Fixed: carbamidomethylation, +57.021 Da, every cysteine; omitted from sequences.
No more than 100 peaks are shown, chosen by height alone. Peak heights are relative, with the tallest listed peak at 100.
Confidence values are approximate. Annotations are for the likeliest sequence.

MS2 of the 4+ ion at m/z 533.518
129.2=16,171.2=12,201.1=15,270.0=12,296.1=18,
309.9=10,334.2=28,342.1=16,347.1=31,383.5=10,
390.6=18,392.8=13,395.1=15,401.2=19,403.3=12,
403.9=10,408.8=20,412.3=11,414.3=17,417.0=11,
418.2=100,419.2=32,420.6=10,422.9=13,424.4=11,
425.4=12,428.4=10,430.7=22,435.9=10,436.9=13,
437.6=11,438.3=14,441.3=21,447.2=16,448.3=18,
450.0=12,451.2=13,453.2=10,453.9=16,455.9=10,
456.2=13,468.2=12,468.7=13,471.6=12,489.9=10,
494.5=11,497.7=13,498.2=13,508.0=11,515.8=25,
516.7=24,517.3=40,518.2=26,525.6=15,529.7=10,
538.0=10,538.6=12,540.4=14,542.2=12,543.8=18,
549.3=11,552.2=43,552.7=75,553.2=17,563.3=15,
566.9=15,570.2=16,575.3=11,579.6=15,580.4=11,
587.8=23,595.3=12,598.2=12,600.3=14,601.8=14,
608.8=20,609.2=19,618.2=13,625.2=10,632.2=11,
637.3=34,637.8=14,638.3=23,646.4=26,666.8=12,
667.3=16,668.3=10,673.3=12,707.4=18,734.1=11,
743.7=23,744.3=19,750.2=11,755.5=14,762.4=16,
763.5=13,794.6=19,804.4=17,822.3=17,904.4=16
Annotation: y3+ (347.1), y4+ (418.2), y5+ (517.3), y6+ (646.4), b8+ (904.4), b11++ (552.7), b12++ (608.8), b13++ (637.3), y4+ iso1 (419.2)
Peptide: KADTHDVHGAALGPDEVAATR
Probability: 0.99
PTMs: none; Molecular formula: C89H143N29O32; Calculated monoisotopic mass: 2130.0454 Da; Share of listed intensity explained: 22%; Backbone bonds with an ion: 8 of 20; Residues whose order the peaks leave open: K1-H8, G9-A11, P14-D15, A19-R21

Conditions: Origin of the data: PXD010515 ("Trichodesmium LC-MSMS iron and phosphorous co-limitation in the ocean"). Sampled organism(s): Trichodesmium erythraeum IMS101. Proteins were digested with trypsin. Spectrometer: Orbitrap Fusion. Fragment masses are of low resolution, good to about 0.5 m/z.